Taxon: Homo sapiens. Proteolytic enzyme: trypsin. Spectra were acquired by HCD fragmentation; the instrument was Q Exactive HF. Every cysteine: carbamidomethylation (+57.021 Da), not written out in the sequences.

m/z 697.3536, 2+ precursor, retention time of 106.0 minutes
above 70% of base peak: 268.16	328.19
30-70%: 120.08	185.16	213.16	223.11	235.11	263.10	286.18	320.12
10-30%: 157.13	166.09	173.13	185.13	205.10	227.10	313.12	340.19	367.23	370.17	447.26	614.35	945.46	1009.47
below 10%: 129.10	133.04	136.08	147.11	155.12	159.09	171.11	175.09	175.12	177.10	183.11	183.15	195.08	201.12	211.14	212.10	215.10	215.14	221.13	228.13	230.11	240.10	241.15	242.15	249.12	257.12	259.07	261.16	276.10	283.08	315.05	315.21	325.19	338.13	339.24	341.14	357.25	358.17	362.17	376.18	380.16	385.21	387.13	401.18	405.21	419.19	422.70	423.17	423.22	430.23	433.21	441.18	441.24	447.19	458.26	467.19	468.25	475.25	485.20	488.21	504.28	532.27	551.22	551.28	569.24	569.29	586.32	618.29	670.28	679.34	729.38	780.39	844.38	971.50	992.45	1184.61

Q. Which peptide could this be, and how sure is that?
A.
* ALTVPELTQQM[Oxidation]F (confidence 99%)

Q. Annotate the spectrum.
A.
120.08,immonium F
157.13,a2
166.09,y1
185.13,b2
249.12,y2-CH4SO
268.16,b3-H2O
286.18,b3
313.12,y2
340.19,int. PEL
358.17,int. TQQ
367.23,b4-H2O
423.17,y3-H2O
441.18,y3
441.24,int. PELT
551.22,y4-H2O
569.24,y4
569.29,int. PELTQ
670.28,y5
945.46,y8-CH4SO
1009.47,y8